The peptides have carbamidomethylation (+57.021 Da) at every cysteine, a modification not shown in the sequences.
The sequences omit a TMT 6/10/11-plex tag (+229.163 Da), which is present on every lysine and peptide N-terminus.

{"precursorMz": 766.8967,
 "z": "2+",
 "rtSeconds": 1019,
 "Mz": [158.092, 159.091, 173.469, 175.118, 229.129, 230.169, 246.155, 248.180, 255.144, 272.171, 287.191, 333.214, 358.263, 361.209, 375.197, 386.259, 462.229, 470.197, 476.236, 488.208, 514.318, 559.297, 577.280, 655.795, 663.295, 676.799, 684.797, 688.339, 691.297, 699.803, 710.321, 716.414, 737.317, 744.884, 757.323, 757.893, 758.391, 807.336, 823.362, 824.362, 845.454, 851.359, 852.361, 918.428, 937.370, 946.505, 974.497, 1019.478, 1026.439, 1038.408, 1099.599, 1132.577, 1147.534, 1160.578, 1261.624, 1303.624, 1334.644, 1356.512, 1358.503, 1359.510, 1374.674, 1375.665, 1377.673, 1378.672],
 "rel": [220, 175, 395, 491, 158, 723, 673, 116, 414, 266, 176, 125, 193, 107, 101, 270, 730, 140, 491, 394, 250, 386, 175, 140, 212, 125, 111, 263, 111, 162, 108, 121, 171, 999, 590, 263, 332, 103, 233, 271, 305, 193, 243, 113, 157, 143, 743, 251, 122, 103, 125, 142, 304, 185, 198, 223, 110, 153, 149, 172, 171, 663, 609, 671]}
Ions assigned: 158.092 (y1-NH3), 159.091 (immonium W), 175.118 (y1), 230.169 (tag ion), 255.144 (y2-NH3), 272.171 (y2), 287.191 (b1), 358.263 (a2), 386.259 (b2), 514.318 (b3), 559.297 (y4), 688.339 (y5), 716.414 (b5), 757.893 (precursor-H2O²⁺), 758.391 (precursor-H2O²⁺ M+1), 845.454 (b6), 918.428 (y7), 946.505 (a7), 974.497 (b7), 1019.478 (y8), 1132.577 (a8), 1147.534 (y9), 1160.578 (b8), 1261.624 (b9)
Possible sequences:
1. GVQTTEEWTPR	99%
Formula: C64[13C]4H106N17[15N]O22
Precursor mass error: -2.9 ppm
Backbone bonds with an ion: 10 of 10
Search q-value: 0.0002
Organism: Chaetomium thermophilum
Residues the ladder does not order: none

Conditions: Sample organism: Thermochaetoides thermophila. The sample: strain: CGMCC 3.17990; material: mycelium; medium: CCM medium; time: 3 days growth; temperature: 30, 50 and 55 °C mixed in one TMT set; fraction: 10. Proteins were subjected to digestion with trypsin. Mass spectrometer Q Exactive Plus, fragmentation HCD.